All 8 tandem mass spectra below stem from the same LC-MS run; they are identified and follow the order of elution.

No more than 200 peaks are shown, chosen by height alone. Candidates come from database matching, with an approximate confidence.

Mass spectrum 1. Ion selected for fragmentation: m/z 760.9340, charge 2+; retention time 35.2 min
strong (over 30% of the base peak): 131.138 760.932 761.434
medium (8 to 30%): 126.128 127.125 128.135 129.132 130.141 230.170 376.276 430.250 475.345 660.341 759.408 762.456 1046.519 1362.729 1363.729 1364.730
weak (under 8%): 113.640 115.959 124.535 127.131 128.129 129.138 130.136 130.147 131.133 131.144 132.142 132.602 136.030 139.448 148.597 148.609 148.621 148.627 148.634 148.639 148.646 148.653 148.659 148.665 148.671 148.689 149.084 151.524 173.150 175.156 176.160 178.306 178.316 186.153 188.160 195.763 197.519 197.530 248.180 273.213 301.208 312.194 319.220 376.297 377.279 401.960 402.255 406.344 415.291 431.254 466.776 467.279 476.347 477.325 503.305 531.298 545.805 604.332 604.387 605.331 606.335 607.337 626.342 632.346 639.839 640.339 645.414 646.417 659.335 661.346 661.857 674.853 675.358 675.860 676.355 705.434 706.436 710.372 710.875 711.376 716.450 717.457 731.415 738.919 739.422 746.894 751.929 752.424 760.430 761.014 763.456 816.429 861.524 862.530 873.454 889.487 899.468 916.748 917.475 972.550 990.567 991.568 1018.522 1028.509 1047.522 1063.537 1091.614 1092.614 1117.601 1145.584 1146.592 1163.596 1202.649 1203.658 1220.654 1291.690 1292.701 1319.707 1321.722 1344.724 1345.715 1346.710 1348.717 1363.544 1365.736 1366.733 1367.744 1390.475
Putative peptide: (+229.16)-AETEVGTEVK(+229.16) (prob. 99%)
Share of listed intensity explained: 71% | Backbone bonds with an ion: 8 of 9 | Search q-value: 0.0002
Assignments: 376.276 y1; 475.345 y2; 604.387 y3; 705.434 y4; 861.524 y6; 990.567 y7; 1091.614 y8; 1220.654 y9; 301.208 b1; 430.250 b2; 531.298 b3; 660.341 b4; 816.429 b6; 917.475 b7; 1046.519 b8; 1145.584 b9; 972.550 y7-H2O; 1202.649 y9-H2O; 899.468 b7-H2O; 1028.509 b8-H2O; 273.213 a1; 402.255 a2; 503.305 a3; 632.346 a4; 889.487 a7; 1018.522 a8; 1117.601 a9; 751.929 parent-H2O 2+; 760.932 parent 2+; 230.170 tag ion; 126.128 tag reporter; 127.125 tag reporter; 127.131 tag reporter; 128.129 tag reporter; 128.135 tag reporter; 129.132 tag reporter; 129.138 tag reporter; 130.136 tag reporter; 130.141 tag reporter; 130.147 tag reporter; 131.133 tag reporter; 131.138 tag reporter; 131.144 tag reporter; 132.142 tag reporter isotope; 377.279 y1 isotope; 431.254 b2 isotope; 476.347 y2 isotope; 661.346 b4 isotope; 706.436 y4 isotope; 752.424 parent-H2O 2+ isotope; 761.434 parent 2+ isotope; 862.530 y6 isotope; 991.568 y7 isotope; 1047.522 b8 isotope; 1092.614 y8 isotope; 1146.592 b9 isotope; 1203.658 y9-H2O isotope

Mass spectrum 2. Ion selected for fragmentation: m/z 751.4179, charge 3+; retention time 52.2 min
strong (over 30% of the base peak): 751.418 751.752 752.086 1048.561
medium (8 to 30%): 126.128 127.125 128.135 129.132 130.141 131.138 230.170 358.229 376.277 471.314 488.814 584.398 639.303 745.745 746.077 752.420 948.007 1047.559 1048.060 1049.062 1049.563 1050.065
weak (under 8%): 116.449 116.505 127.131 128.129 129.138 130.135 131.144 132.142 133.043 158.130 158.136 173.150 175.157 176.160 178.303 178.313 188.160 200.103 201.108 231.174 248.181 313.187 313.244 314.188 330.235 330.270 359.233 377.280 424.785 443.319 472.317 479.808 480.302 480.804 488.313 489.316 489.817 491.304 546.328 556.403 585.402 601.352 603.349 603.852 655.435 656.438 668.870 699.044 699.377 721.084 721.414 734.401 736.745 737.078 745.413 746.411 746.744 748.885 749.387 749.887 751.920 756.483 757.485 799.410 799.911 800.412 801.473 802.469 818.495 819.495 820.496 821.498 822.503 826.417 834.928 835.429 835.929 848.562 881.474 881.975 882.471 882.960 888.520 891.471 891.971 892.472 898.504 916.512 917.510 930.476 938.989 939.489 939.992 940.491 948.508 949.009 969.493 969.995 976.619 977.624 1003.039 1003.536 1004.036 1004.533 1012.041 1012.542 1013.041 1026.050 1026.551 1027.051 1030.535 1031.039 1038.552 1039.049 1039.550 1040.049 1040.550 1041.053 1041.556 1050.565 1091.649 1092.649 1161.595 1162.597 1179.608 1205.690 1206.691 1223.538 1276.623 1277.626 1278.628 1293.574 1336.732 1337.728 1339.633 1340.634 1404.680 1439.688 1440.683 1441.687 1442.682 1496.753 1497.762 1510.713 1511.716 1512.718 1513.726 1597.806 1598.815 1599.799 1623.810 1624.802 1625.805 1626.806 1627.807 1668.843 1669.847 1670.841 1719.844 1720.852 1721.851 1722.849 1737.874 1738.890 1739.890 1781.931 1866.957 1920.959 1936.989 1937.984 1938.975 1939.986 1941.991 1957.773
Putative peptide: (+229.16)-QIIATC(+57.02)MNDQK(+229.16)DK(+229.16) (prob. 99%)
Share of listed intensity explained: 75% | Backbone bonds with an ion: 12 of 12 | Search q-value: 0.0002
Assignments: 376.277 y1; 491.304 y2; 848.562 y3; 424.785 y3 2+; 976.619 y4; 488.814 y4 2+; 1091.649 y5; 546.328 y5 2+; 1205.690 y6; 603.349 y6 2+; 1336.732 y7; 668.870 y7 2+; 1496.753 y8; 748.885 y8 2+; 1597.806 y9; 799.410 y9 2+; 1668.843 y10; 834.928 y10 2+; 1781.931 y11; 891.471 y11 2+; 948.007 y12 2+; 358.229 b1; 471.314 b2; 584.398 b3; 655.435 b4; 756.483 b5; 916.512 b6; 1047.559 b7; 1161.595 b8; 1276.623 b9; 1404.680 b10; 881.474 b11 2+; 938.989 b12 2+; 479.808 y4-H2O 2+; 480.302 y4-NH3 2+; 826.417 y10-NH3 2+; 882.960 y11-NH3 2+; 898.504 b6-H2O; 1030.535 b7-NH3; 930.476 b12-NH3 2+; 330.235 a1; 443.319 a2; 556.403 a3; 888.520 a6; 745.413 parent-H2O 3+; 745.745 parent-NH3 3+; 751.418 parent 3+; 601.352 int(DQK(+229.16)); 133.043 immonium C(cam); 230.170 tag ion; 126.128 tag reporter; 127.125 tag reporter; 127.131 tag reporter; 128.129 tag reporter; 128.135 tag reporter; 129.132 tag reporter; 129.138 tag reporter; 130.135 tag reporter; 130.141 tag reporter; 131.138 tag reporter; 131.144 tag reporter; 132.142 tag reporter isotope; 231.174 tag ion isotope; 359.233 b1 isotope; 377.280 y1 isotope; 472.317 b2 isotope; 480.804 y4-NH3 2+ isotope; 489.316 y4 2+ isotope; 489.817 y4 2+ 2nd isotope; 585.402 b3 isotope; 603.852 y6 2+ isotope; 656.438 b4 isotope; 746.077 parent-NH3 3+ isotope; 746.411 parent-NH3 3+ 2nd isotope; 746.744 parent-NH3 3+ 3rd isotope; 749.387 y8 2+ isotope; 749.887 y8 2+ 2nd isotope; 751.752 parent 3+ isotope; 752.086 parent 3+ 2nd isotope; 752.420 parent 3+ 3rd isotope; 757.485 b5 isotope; 799.911 y9 2+ isotope; 800.412 y9 2+ 2nd isotope; 835.429 y10 2+ isotope; 835.929 y10 2+ 2nd isotope; 881.975 b11 2+ isotope; 882.471 b11 2+ 2nd isotope; 891.971 y11 2+ isotope; 892.472 y11 2+ 2nd isotope; 917.510 b6 isotope; 939.489 b12 2+ isotope; 939.992 b12 2+ 2nd isotope; 940.491 b12 2+ 3rd isotope; 948.508 y12 2+ isotope; 949.009 y12 2+ 2nd isotope; 977.624 y4 isotope; 1092.649 y5 isotope; 1162.597 b8 isotope; 1206.691 y6 isotope; 1277.626 b9 isotope; 1278.628 b9 2nd isotope; 1337.728 y7 isotope; 1497.762 y8 isotope; 1598.815 y9 isotope; 1669.847 y10 isotope; 1670.841 y10 2nd isotope

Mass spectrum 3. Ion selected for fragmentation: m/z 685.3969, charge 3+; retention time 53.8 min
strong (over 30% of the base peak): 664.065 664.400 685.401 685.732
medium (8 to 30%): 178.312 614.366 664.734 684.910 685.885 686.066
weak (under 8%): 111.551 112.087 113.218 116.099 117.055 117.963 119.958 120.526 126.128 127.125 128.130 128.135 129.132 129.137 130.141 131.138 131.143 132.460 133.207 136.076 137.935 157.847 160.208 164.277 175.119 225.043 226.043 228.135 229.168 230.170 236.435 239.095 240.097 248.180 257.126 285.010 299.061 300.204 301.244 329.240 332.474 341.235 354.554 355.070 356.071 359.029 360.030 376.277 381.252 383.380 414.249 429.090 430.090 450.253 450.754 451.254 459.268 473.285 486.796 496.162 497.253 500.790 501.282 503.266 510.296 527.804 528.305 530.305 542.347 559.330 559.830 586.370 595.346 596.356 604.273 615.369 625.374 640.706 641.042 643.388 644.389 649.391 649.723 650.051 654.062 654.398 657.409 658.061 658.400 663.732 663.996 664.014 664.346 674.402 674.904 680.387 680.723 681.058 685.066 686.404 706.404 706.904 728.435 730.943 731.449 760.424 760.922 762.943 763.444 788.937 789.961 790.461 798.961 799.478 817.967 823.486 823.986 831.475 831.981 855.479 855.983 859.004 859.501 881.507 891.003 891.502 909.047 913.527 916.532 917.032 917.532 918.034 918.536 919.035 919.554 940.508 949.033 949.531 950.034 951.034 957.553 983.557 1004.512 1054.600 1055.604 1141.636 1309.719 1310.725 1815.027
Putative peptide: (+229.16)-VM(+15.99)LRPASPGTGVIAGGAVR (prob. 99%)
Share of listed intensity explained: 63% | Backbone bonds with an ion: 13 of 18 | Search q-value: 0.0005
Assignments: 175.119 y1; 459.268 y5; 530.305 y6; 643.388 y7; 799.478 y9; 957.553 y11; 1054.600 y12; 527.804 y12 2+; 1141.636 y13; 1309.719 y15; 789.961 y17 2+; 329.240 b1; 500.790 b7 2+; 706.404 b12 2+; 762.943 b13 2+; 855.479 b16 2+; 891.003 b17 2+; 728.435 b4-NH3; 983.557 b7-NH3; 817.967 b15-H2O 2+; 301.244 a1; 664.065 parent-CH4SO 3+; 685.401 parent 3+; 112.087 immonium R-NH3; 230.170 tag ion; 126.128 tag reporter; 127.125 tag reporter; 128.130 tag reporter; 128.135 tag reporter; 129.132 tag reporter; 129.137 tag reporter; 130.141 tag reporter; 131.138 tag reporter; 131.143 tag reporter; 528.305 y12 2+ isotope; 644.389 y7 isotope; 664.400 parent-CH4SO 3+ isotope; 664.734 parent-CH4SO 3+ 2nd isotope; 685.732 parent 3+ isotope; 686.066 parent 3+ 2nd isotope; 686.404 parent 3+ 3rd isotope; 706.904 b12 2+ isotope; 763.444 b13 2+ isotope; 790.461 y17 2+ isotope; 855.983 b16 2+ isotope; 891.502 b17 2+ isotope; 1055.604 y12 isotope; 1310.725 y15 isotope

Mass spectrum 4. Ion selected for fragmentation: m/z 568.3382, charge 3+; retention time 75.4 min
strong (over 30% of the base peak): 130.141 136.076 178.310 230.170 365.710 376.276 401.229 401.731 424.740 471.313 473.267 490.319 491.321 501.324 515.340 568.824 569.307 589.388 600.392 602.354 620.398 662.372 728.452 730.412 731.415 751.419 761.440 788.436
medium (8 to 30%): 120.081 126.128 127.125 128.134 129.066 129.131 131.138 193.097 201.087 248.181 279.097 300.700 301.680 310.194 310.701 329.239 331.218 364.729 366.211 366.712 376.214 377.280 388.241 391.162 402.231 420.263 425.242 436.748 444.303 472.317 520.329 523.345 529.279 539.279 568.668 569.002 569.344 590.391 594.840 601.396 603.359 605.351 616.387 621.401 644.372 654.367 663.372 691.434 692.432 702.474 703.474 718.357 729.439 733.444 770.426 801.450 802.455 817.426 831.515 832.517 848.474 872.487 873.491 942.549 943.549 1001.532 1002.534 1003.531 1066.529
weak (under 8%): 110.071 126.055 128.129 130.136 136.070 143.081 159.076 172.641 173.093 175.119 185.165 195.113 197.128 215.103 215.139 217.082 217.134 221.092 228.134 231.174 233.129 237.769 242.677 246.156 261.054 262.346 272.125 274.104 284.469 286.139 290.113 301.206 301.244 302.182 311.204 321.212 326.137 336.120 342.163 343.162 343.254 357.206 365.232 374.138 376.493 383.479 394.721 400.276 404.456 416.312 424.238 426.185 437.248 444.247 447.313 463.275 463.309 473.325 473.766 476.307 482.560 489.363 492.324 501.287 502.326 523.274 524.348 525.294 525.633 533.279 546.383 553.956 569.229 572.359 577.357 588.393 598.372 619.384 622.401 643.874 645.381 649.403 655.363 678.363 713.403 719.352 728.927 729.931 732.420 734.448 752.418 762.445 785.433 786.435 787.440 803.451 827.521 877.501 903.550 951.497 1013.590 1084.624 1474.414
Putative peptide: (+229.16)-VAAMQAAELVNK(+229.16) (prob. 99%)
Share of listed intensity explained: 27% | Backbone bonds with an ion: 11 of 11 | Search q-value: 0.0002
Assignments: 376.276 y1; 490.319 y2; 589.388 y3; 702.474 y4; 831.515 y5; 329.239 b1; 400.276 b2; 471.313 b3; 602.354 b4; 730.412 b5; 801.450 b6; 872.487 b7; 1001.532 b8; 572.359 y3-NH3; 1084.624 y8-NH3; 301.244 a1; 230.170 tag ion; 126.128 tag reporter; 127.125 tag reporter; 128.129 tag reporter; 128.134 tag reporter; 129.131 tag reporter; 130.136 tag reporter; 130.141 tag reporter; 131.138 tag reporter; 231.174 tag ion isotope; 377.280 y1 isotope; 472.317 b3 isotope; 491.321 y2 isotope; 492.324 y2 2nd isotope; 590.391 y3 isotope; 603.359 b4 isotope; 802.455 b6 isotope; 832.517 y5 isotope; 873.491 b7 isotope
Likely interfering peptide: (+229.16)-VFEGVPPPYDK(+229.16), charge 3, m/z 569.32; its peaks: 476.307 b2; 605.351 b3; 654.367 y3; 662.372 b4; 751.419 y4; 761.440 b5; 848.474 y5

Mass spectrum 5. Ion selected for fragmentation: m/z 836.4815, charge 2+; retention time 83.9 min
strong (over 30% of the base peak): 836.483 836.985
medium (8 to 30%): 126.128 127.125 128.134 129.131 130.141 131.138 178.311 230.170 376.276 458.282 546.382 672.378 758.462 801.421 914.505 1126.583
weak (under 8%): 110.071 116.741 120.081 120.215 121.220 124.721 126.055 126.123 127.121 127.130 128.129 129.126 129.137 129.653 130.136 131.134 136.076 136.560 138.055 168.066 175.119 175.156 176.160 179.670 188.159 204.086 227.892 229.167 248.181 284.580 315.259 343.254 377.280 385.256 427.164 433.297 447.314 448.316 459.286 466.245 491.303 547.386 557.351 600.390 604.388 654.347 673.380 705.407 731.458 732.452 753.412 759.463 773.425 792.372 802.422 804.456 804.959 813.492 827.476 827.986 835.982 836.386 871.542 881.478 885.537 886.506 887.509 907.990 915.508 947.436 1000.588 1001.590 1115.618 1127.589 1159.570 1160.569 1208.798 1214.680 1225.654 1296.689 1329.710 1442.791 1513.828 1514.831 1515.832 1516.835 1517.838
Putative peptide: (+229.16)-LDVDELPDVAK(+229.16) (prob. 99%)
Share of listed intensity explained: 78% | Backbone bonds with an ion: 9 of 10 | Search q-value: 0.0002
Assignments: 376.276 y1; 447.314 y2; 546.382 y3; 758.462 y5; 871.542 y6; 1000.588 y7; 1115.618 y8; 1214.680 y9; 1329.710 y10; 343.254 b1; 458.282 b2; 557.351 b3; 672.378 b4; 801.421 b5; 914.505 b6; 1126.583 b8; 1225.654 b9; 1296.689 b10; 315.259 a1; 773.425 a5; 886.506 a6; 827.476 parent-H2O 2+; 836.483 parent 2+; 230.170 tag ion; 126.123 tag reporter; 126.128 tag reporter; 127.121 tag reporter; 127.125 tag reporter; 127.130 tag reporter; 128.129 tag reporter; 128.134 tag reporter; 129.126 tag reporter; 129.131 tag reporter; 129.137 tag reporter; 130.136 tag reporter; 130.141 tag reporter; 131.134 tag reporter; 131.138 tag reporter; 377.280 y1 isotope; 448.316 y2 isotope; 459.286 b2 isotope; 547.386 y3 isotope; 673.380 b4 isotope; 759.463 y5 isotope; 802.422 b5 isotope; 836.985 parent 2+ isotope; 887.509 a6 isotope; 915.508 b6 isotope; 1001.590 y7 isotope; 1127.589 b8 isotope

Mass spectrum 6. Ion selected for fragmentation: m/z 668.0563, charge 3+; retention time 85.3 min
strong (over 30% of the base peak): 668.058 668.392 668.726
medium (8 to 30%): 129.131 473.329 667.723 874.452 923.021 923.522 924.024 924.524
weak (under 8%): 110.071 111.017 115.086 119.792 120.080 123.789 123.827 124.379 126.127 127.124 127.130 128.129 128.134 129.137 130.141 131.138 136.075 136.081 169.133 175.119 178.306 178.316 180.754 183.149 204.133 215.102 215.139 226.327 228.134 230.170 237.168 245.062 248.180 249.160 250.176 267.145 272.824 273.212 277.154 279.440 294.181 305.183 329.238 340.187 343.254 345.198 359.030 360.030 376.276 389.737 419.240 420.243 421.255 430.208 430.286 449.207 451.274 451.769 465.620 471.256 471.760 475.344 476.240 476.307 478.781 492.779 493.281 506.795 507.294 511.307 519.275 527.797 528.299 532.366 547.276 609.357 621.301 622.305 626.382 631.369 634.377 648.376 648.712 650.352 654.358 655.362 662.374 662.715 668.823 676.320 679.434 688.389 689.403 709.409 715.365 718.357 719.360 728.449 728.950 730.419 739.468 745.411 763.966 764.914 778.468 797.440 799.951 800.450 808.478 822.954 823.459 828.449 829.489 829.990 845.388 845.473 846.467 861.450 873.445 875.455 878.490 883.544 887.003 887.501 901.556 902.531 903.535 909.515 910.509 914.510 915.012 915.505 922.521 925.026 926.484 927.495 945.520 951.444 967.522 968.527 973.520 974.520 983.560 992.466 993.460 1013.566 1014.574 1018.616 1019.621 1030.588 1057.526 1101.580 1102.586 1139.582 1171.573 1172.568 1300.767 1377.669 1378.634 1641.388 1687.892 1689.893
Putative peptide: (+229.16)-DMAPALRPIEFGVK(+229.16) (prob. 99%)
Share of listed intensity explained: 55% | Backbone bonds with an ion: 11 of 13 | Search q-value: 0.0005
Assignments: 376.276 y1; 475.344 y2; 532.366 y3; 679.434 y4; 808.478 y5; 1018.616 y7; 728.449 y11 2+; 763.966 y12 2+; 829.489 y13 2+; 345.198 b1; 476.240 b2; 547.276 b3; 715.365 b5; 828.449 b6; 492.779 b7 2+; 662.374 b10 2+; 967.522 b7-NH3; 519.275 a3; 800.450 a6; 668.058 parent 3+; 340.187 int(PIE); 120.080 immonium F; 230.170 tag ion; 126.127 tag reporter; 127.124 tag reporter; 127.130 tag reporter; 128.129 tag reporter; 128.134 tag reporter; 129.131 tag reporter; 129.137 tag reporter; 130.141 tag reporter; 131.138 tag reporter; 493.281 b7 2+ isotope; 668.392 parent 3+ isotope; 668.726 parent 3+ 2nd isotope; 728.950 y11 2+ isotope; 829.990 y13 2+ isotope; 968.527 b7-NH3 isotope; 1019.621 y7 isotope

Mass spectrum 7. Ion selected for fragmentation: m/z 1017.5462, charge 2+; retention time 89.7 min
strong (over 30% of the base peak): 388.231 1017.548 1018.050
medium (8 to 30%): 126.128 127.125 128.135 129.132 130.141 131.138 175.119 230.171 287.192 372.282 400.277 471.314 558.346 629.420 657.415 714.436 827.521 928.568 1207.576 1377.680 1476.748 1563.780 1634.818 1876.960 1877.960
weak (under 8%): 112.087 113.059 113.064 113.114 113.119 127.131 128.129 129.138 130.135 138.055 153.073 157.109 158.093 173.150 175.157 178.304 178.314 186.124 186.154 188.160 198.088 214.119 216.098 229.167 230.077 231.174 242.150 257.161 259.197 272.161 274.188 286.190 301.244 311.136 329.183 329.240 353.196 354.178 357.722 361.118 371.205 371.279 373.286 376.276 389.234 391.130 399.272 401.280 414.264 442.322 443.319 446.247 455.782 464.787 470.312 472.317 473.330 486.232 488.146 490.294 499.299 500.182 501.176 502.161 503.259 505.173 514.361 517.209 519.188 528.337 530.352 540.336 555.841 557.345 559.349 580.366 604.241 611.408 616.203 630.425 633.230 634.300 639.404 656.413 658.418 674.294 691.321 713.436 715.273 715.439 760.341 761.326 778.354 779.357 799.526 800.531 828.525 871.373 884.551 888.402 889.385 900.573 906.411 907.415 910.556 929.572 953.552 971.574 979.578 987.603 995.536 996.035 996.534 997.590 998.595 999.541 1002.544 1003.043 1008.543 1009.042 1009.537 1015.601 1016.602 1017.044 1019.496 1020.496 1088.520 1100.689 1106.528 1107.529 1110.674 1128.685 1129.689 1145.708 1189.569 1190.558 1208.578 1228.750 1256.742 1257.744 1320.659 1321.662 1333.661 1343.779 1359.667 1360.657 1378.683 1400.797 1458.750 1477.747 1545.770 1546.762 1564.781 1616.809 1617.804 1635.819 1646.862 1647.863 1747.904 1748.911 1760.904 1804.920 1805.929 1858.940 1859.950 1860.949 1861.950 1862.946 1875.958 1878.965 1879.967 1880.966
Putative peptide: (+229.16)-GLASVGLTSLQSGMDNVR (prob. 99%)
Share of listed intensity explained: 86% | Backbone bonds with an ion: 17 of 17 | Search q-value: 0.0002
Assignments: 175.119 y1; 274.188 y2; 388.231 y3; 503.259 y4; 634.300 y5; 691.321 y6; 778.354 y7; 906.411 y8; 1019.496 y9; 1106.528 y10; 1207.576 y11; 1320.659 y12; 1377.680 y13; 1476.748 y14; 1563.780 y15; 1634.818 y16; 1747.904 y17; 287.192 b1; 400.277 b2; 471.314 b3; 558.346 b4; 657.415 b5; 714.436 b6; 827.521 b7; 928.568 b8; 1015.601 b9; 1128.685 b10; 1256.742 b11; 1343.779 b12; 1400.797 b13; 1646.862 b15; 1760.904 b16; 157.109 y1-H2O; 158.093 y1-NH3; 257.161 y2-NH3; 371.205 y3-NH3; 486.232 y4-NH3; 674.294 y6-NH3; 760.341 y7-H2O; 761.326 y7-NH3; 888.402 y8-H2O; 889.385 y8-NH3; 1088.520 y10-H2O; 1189.569 y11-H2O; 1190.558 y11-NH3; 1359.667 y13-H2O; 1360.657 y13-NH3; 1458.750 y14-H2O; 1545.770 y15-H2O; 1616.809 y16-H2O; 540.336 b4-H2O; 639.404 b5-H2O; 910.556 b8-H2O; 997.590 b9-H2O; 1110.674 b10-H2O; 259.197 a1; 372.282 a2; 443.319 a3; 530.352 a4; 629.420 a5; 799.526 a7; 900.573 a8; 987.603 a9; 1100.689 a10; 1228.750 a11; 1008.543 parent-H2O 2+; 1017.548 parent 2+; 186.124 int(NV-CO); 198.088 int(QS-H2O); 214.119 int(NV); 216.098 int(QS); 230.077 int(DN); 242.150 int(LQ); 272.161 int(LAS); 329.183 int(SLQ); 361.118 int(MDN); 391.130 int(SGMD); 112.087 immonium R-NH3; 230.171 tag ion; 126.128 tag reporter; 127.125 tag reporter; 127.131 tag reporter; 128.129 tag reporter; 128.135 tag reporter; 129.132 tag reporter; 129.138 tag reporter; 130.135 tag reporter; 130.141 tag reporter; 131.138 tag reporter; 231.174 tag ion isotope; 373.286 a2 isotope; 389.234 y3 isotope; 401.280 b2 isotope; 472.317 b3 isotope; 559.349 b4 isotope; 630.425 a5 isotope; 658.418 b5 isotope; 715.439 b6 isotope; 779.357 y7 isotope; 800.531 a7 isotope; 828.525 b7 isotope; 907.415 y8 isotope; 929.572 b8 isotope; 998.595 b9-H2O isotope; 1009.042 parent-H2O 2+ isotope; 1009.537 parent-H2O 2+ 2nd isotope; 1016.602 b9 isotope; 1018.050 parent 2+ isotope; 1020.496 y9 isotope; 1107.529 y10 isotope; 1129.689 b10 isotope; 1208.578 y11 isotope; 1257.744 b11 isotope; 1321.662 y12 isotope; 1378.683 y13 isotope; 1477.747 y14 isotope; 1546.762 y15-H2O isotope; 1564.781 y15 isotope; 1617.804 y16-H2O isotope; 1635.819 y16 isotope; 1647.863 b15 isotope; 1748.911 y17 isotope

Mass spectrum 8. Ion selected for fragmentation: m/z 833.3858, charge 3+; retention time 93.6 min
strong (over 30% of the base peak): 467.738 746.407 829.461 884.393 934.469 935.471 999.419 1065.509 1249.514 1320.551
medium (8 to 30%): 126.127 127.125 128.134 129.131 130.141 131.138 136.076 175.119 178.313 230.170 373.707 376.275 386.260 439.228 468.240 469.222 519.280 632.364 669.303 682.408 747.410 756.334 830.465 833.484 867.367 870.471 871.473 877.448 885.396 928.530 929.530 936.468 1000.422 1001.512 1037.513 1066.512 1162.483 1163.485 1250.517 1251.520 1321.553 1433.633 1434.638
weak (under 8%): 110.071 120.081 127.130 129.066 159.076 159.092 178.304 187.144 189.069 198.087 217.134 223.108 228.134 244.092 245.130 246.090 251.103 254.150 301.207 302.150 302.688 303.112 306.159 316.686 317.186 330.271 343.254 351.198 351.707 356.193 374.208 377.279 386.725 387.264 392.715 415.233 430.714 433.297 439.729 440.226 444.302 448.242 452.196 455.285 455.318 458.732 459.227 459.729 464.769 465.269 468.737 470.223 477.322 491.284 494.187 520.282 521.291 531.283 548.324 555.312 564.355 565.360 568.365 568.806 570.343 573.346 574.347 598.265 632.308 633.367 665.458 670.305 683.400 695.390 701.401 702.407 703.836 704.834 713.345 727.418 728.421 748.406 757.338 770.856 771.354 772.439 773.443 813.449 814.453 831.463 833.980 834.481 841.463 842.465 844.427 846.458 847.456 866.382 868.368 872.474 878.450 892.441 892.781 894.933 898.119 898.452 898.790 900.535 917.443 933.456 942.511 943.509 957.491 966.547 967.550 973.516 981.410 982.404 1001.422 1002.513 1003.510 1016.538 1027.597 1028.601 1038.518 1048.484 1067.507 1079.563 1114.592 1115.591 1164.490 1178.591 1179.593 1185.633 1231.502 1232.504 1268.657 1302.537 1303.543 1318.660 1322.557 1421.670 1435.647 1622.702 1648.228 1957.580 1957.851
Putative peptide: (+229.16)-AM(+15.99)ALNMGMLASYDQSAEYMR (prob. 99%)
Share of listed intensity explained: 66% | Backbone bonds with an ion: 19 of 19 | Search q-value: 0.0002
Assignments: 175.119 y1; 306.159 y2; 469.222 y3; 598.265 y4; 669.303 y5; 756.334 y6; 884.393 y7; 999.419 y8; 1162.483 y9; 1249.514 y10; 1320.551 y11; 1433.633 y12; 301.207 b1; 448.242 b2; 519.280 b3; 632.364 b4; 746.407 b5; 877.448 b6; 934.469 b7; 1065.509 b8; 1178.591 b9; 452.196 y3-NH3; 866.382 y7-H2O; 867.367 y7-NH3; 981.410 y8-H2O; 1231.502 y10-H2O; 1302.537 y11-H2O; 455.285 b3-CH4SO; 568.365 b4-CH4SO; 682.408 b5-CH4SO; 813.449 b6-CH4SO; 870.471 b7-CH4SO; 917.443 b7-NH3; 1001.512 b8-CH4SO; 1048.484 b8-NH3; 1114.592 b9-CH4SO; 1185.633 b10-CH4SO; 1318.660 b11-H2O; 491.284 a3; 1037.513 a8; 159.076 int(AS); 189.069 int(MG); 223.108 int(SY-CO); 228.134 int(LN); 244.092 int(DQ); 245.130 int(ML); 246.090 int(NM); 251.103 int(SY); 302.150 int(GML); 303.112 int(NMG); 494.187 int(SYDQ); 136.076 immonium Y; 230.170 tag ion; 126.127 tag reporter; 127.125 tag reporter; 127.130 tag reporter; 128.134 tag reporter; 129.131 tag reporter; 130.141 tag reporter; 131.138 tag reporter; 470.223 y3 isotope; 520.282 b3 isotope; 633.367 b4 isotope; 670.305 y5 isotope; 747.410 b5 isotope; 748.406 b5 2nd isotope; 757.338 y6 isotope; 814.453 b6-CH4SO isotope; 868.368 y7-NH3 isotope; 871.473 b7-CH4SO isotope; 872.474 b7-CH4SO 2nd isotope; 878.450 b6 isotope; 885.396 y7 isotope; 935.471 b7 isotope; 936.468 b7 2nd isotope; 1000.422 y8 isotope; 1001.422 y8 2nd isotope; 1002.513 b8-CH4SO isotope; 1003.510 b8-CH4SO 2nd isotope; 1038.518 a8 isotope; 1066.512 b8 isotope; 1067.507 b8 2nd isotope; 1115.591 b9-CH4SO isotope; 1163.485 y9 isotope; 1164.490 y9 2nd isotope; 1179.593 b9 isotope; 1232.504 y10-H2O isotope; 1250.517 y10 isotope; 1251.520 y10 2nd isotope; 1303.543 y11-H2O isotope; 1321.553 y11 isotope; 1322.557 y11 2nd isotope; 1434.638 y12 isotope; 1435.647 y12 2nd isotope

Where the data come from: The origin of the sample is Arabidopsis thaliana. Experimental condition: strain: Col-4; material: seedlings; genotype: wild type; medium: half-strength Murashige and Skoog, 1% sucrose, agar; fraction: 5. Protein digestion was performed with trypsin. The peptide ions were fragmented by HCD; the mass spectrometer was Orbitrap Fusion Lumos.